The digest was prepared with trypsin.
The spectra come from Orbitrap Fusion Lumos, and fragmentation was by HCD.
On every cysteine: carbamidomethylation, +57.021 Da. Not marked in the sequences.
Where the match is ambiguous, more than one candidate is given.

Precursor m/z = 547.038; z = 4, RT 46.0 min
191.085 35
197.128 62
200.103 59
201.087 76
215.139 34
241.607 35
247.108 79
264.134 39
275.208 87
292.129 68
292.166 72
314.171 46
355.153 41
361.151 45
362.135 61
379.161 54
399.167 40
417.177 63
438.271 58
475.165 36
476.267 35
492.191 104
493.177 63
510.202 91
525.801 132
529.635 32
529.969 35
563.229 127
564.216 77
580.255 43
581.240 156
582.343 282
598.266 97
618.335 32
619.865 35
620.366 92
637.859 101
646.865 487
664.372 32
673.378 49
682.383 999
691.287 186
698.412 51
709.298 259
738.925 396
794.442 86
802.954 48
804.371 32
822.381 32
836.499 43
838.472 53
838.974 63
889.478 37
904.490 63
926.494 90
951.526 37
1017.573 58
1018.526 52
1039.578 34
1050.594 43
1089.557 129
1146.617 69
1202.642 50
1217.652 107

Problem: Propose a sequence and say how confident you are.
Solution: QYSMAQIAELVDREIYKK (0.99)

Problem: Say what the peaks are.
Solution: [(275.21, "y2"), (438.27, "y3"), (836.50, "y6"), (951.53, "y7"), (476.27, "y7²⁺"), (1050.59, "y8"), (525.80, "y8²⁺"), (582.34, "y9²⁺"), (646.87, "y10²⁺"), (682.38, "y11²⁺"), (738.93, "y12²⁺"), (802.95, "y13²⁺"), (838.47, "y14²⁺"), (292.13, "b2"), (379.16, "b3"), (510.20, "b4"), (581.24, "b5"), (709.30, "b6"), (822.38, "b7"), (637.86, "y10-H2O²⁺"), (673.38, "y11-H2O²⁺"), (794.44, "y13-NH3²⁺"), (361.15, "b3-H2O"), (362.14, "b3-NH3"), (492.19, "b4-H2O"), (493.18, "b4-NH3"), (563.23, "b5-H2O"), (564.22, "b5-NH3"), (691.29, "b6-H2O"), (804.37, "b7-H2O"), (264.13, "a2"), (200.10, "int(AQ)"), (201.09, "int(AE)"), (292.17, "int(YK)"), (314.17, "int(IAE)"), (838.97, "y14²⁺+i")]

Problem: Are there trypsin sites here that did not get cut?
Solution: 2, located after R13 and K17.

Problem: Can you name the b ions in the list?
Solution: b2, b3, b4, b5, b6 and b7.

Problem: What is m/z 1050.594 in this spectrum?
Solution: m/z 1050.594 represents y8, namely the last 8 residues (VDREIYKK), charge 1+.

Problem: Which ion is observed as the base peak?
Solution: At m/z 682.383 the ion is y11²⁺, which denotes the last 11 residues (AELVDREIYKK), charge 2+.